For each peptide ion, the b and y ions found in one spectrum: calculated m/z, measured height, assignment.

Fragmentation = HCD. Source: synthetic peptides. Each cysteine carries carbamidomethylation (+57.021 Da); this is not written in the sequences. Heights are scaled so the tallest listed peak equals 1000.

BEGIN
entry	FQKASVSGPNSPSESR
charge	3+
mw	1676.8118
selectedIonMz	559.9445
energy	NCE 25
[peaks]
175.119  10 (y1)
262.151  100 (y2)
276.134  210 (b2)
288.143  380 (y5 2+)
331.659  110 (y6 2+)
374.703  20 (b7 2+)
391.194  20 (y3)
403.214  60 (b8 2+)
404.229  20 (b3)
437.207  620 (y8 2+)
451.740  60 (b9 2+)
465.717  270 (y9 2+)
475.266  40 (b4)
478.226  100 (y4)
508.762  160 (b10 2+)
509.233  120 (y10 2+)
552.278  320 (b11 2+)
558.768  20 (y11 2+)
562.298  50 (b5)
575.278  1000 (y5)
637.802  20 (y13 2+)
661.367  130 (b6)
662.310  310 (y6)
701.850  230 (y14 2+)
748.399  120 (b7)
765.879  30 (y15 2+)
776.353  140 (y7)
805.420  210 (b8)
873.406  80 (y8)
930.428  40 (y9)
1016.516  40 (b10)
1017.460  20 (y10)
1103.548  50 (b11)
END

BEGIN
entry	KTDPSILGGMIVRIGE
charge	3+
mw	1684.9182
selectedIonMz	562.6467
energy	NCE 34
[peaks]
148.060  150 (y1)
205.082  70 (y2)
230.150  10 (b2)
318.166  30 (y3)
343.713  70 (y6 2+)
345.177  100 (b3)
378.219  40 (b7 2+)
406.729  40 (b8 2+)
409.234  10 (y7 2+)
435.240  20 (b9 2+)
474.267  250 (y4)
529.262  180 (b5)
557.302  20 (b11 2+)
573.336  1000 (y5)
642.346  600 (b6)
671.382  10 (y13 2+)
684.887  70 (b13 2+)
686.420  680 (y6)
755.430  70 (b7)
812.451  30 (b8)
817.460  110 (y7)
869.473  270 (b9)
874.482  180 (y8)
931.503  580 (y9)
1000.513  150 (b10)
1044.587  60 (y10)
1113.597  10 (b11)
END

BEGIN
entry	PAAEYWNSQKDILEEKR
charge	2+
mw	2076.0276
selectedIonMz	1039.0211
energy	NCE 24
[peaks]
169.097  103 (b2)
175.119  1000 (y1)
240.134  192 (b3)
303.214  885 (y2)
369.177  539 (b4)
432.257  487 (y3)
532.240  641 (b5)
561.299  346 (y4)
674.383  410 (y5)
718.320  410 (b6)
773.405  231 (y12 2+)
787.467  936 (y6)
832.362  269 (b7)
854.936  615 (y13 2+)
902.494  590 (y7)
919.458  436 (y14 2+)
954.976  680 (y15 2+)
990.495  346 (y16 2+)
1047.453  179 (b9)
1158.648  269 (y9)
1175.548  282 (b10)
1245.680  474 (y10)
1290.575  436 (b11)
1359.723  513 (y11)
1403.659  167 (b12)
1516.743  90 (b13)
1545.802  372 (y12)
1645.786  167 (b14)
1708.865  179 (y13)
1774.828  103 (b15)
1902.923  167 (b16)
END

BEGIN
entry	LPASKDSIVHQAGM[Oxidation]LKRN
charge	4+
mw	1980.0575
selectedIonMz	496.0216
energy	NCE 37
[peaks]
133.061  250 (y1)
211.144  320 (b2)
265.674  50 (y4 2+)
282.181  50 (b3)
289.162  250 (y2)
339.192  30 (y5 2+)
350.187  40 (b7 2+)
357.522  460 (y9 3+)
367.703  100 (y6 2+)
369.213  90 (b4)
390.545  140 (y10 3+)
403.221  190 (y7 2+)
417.257  330 (y3)
428.240  110 (y11 3+)
457.250  60 (y12 3+)
467.250  320 (y8 2+)
495.593  70 (y13 3+)
497.308  30 (b5)
530.341  260 (y4)
535.780  1000 (y9 2+)
538.291  210 (y14 3+)
567.302  390 (y15 3+)
585.314  620 (y10 2+)
590.981  390 (y16 3+)
612.335  90 (b6)
623.332  190 (y17 3+)
624.341  30 (b12 2+)
641.856  60 (y11 2+)
685.372  300 (y12 2+)
699.367  200 (b7)
734.398  370 (y6)
742.886  490 (y13 2+)
805.435  430 (y7)
806.933  90 (y14 2+)
812.451  60 (b8)
850.449  120 (y15 2+)
885.968  50 (y16 2+)
933.493  280 (y8)
934.494  100 (y17 2+)
1070.552  110 (y9)
1169.621  30 (y10)
END

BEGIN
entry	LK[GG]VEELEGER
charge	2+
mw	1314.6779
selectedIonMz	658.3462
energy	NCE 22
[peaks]
175.119  40 (y1)
356.229  350 (b2)
361.183  90 (y3)
455.298  200 (b3)
490.226  80 (y4)
584.340  50 (b4)
601.804  300 (y9 2+)
603.310  90 (y5)
713.383  60 (b5)
732.352  140 (y6)
826.467  60 (b6)
861.395  420 (y7)
955.509  90 (b7)
960.463  1000 (y8)
1141.573  40 (b9)
1202.601  20 (y9)
END

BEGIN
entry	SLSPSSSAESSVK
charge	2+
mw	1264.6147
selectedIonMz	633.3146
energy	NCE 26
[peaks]
147.113  10 (y1)
201.123  300 (b2)
288.155  230 (b3)
420.245  30 (y4)
441.214  10 (y9 2+)
489.741  1000 (y10 2+)
533.257  840 (y11 2+)
549.288  20 (y5)
620.325  30 (y6)
707.357  60 (y7)
794.389  80 (y8)
881.421  120 (y9)
978.474  520 (y10)
1065.506  300 (y11)
END

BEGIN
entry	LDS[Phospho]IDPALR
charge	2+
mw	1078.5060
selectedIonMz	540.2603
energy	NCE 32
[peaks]
175.119  90 (y1)
228.650  30 (y4 2+)
229.118  110 (b2)
288.203  20 (y2)
359.240  30 (y3)
396.117  50 (b3)
456.293  1000 (y4)
571.320  340 (y5)
624.228  10 (b5)
684.404  70 (y6)
851.402  70 (y7)
966.429  50 (y8)
END

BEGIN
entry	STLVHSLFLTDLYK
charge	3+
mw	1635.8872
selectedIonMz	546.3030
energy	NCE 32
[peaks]
147.113  380 (y1)
189.087  480 (b2)
302.171  60 (b3)
310.176  640 (y2)
313.169  30 (b6 2+)
320.171  70 (y5 2+)
376.713  50 (y6 2+)
423.260  460 (y3)
443.245  70 (b8 2+)
538.298  470 (b5)
618.835  710 (y10 2+)
625.330  210 (b6)
639.335  1000 (y5)
668.369  120 (y11 2+)
724.911  290 (y12 2+)
738.414  260 (b7)
752.419  620 (y6)
775.435  80 (y13 2+)
885.483  430 (b8)
899.487  440 (y7)
998.567  60 (b9)
1012.571  130 (y8)
1099.615  350 (b10)
1236.662  70 (y10)
1327.726  20 (b12)
END

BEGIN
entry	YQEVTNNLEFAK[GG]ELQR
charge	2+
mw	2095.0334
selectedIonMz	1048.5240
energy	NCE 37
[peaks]
175.119  300 (y1)
292.129  1000 (b2)
303.178  140 (y2)
416.262  280 (y3)
421.172  560 (b3)
520.240  50 (b4)
545.304  230 (y4)
787.442  280 (y5)
858.479  360 (y6)
1005.548  600 (y7)
1134.590  680 (y8)
1247.674  330 (y9)
1361.717  340 (y10)
1475.760  390 (y11)
1576.808  500 (y12)
1675.876  150 (y13)
1804.919  110 (y14)
END